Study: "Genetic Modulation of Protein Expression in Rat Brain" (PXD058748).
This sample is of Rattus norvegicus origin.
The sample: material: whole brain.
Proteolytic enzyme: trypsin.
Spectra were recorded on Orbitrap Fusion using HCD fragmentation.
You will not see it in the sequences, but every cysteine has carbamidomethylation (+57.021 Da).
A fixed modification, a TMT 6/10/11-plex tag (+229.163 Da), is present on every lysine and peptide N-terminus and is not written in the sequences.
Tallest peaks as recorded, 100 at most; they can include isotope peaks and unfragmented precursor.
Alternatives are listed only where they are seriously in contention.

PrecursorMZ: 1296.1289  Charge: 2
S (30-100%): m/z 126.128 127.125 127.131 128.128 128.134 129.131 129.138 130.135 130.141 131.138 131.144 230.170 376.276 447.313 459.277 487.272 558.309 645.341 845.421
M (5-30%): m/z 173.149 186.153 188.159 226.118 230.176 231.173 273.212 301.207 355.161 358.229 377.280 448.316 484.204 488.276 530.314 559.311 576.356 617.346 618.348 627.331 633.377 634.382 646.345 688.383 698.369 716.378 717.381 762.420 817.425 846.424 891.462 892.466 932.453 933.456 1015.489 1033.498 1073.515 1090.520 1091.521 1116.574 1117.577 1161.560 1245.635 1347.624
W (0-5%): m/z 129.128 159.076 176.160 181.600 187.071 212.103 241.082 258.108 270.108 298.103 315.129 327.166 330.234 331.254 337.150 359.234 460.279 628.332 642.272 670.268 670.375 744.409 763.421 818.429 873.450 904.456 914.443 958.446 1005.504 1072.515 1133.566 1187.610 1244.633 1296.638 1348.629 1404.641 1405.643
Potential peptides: {"AGEASAESTGAADGAPQEEGEAK": "99%"}
Modified residues: only the fixed ones | Chemical formula: C100[13C]8H173N27[15N]2O44 | Error: +1.2 ppm | Explained intensity: 96% | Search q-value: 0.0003 | Neutral mass: 2590.243 Da
Annotation: 126.128 (tag reporter), 127.125 (tag reporter), 127.131 (tag reporter), 128.128 (tag reporter), 128.134 (tag reporter), 129.128 (tag reporter), 129.131 (tag reporter), 129.138 (tag reporter), 130.135 (tag reporter), 130.141 (tag reporter), 131.138 (tag reporter), 131.144 (tag reporter), 159.076 (AS internal), 187.071 (GE internal), 226.118 (PQ internal), 230.170 (tag ion), 231.173 (tag ion+i), 258.108 (QE internal), 273.212 (a1), 301.207 (b1), 315.129 (GAAD internal), 330.234 (a2), 337.150 (PQE-18 internal), 355.161 (PQE internal), 358.229 (b2), 359.234 (b2+i), 376.276 (y1), 377.280 (y1+i), 447.313 (y2), 448.316 (y2+i), 459.277 (a3), 460.279 (a3+i), 484.204 (PQEE internal), 487.272 (b3), 488.276 (b3+i), 530.314 (a4), 558.309 (b4), 559.311 (b4+i), 576.356 (y3), 617.346 (a5), 618.348 (a5+i), 627.331 (b5-18), 628.332 (b5-18+i), 633.377 (y4), 634.382 (y4+i), 645.341 (b5), 646.345 (b5+i), 670.268 (PQEEGE internal), 688.383 (a6), 698.369 (b6-18), 716.378 (b6), 717.381 (b6+i), 744.409 (y5-18), 762.420 (y5), 763.421 (y5+i), 817.425 (a7), 818.429 (a7+i), 845.421 (b7), 846.424 (b7+i), 873.450 (y6-18), 891.462 (y6), 892.466 (y6+i), 904.456 (a8), 914.443 (b8-18), 932.453 (b8), 933.456 (b8+i), 1005.504 (a9), 1015.489 (b9-18), 1033.498 (b9), 1072.515 (b10-18), 1073.515 (b10-18+i), 1090.520 (b10), 1091.521 (b10+i), 1116.574 (y8), 1117.577 (y8+i), 1133.566 (a11), 1161.560 (b11), 1187.610 (y9), 1244.633 (y10), 1245.635 (y10+i), 1347.624 (b13), 1348.629 (b13+i), 1404.641 (b14), 1405.643 (b14+i)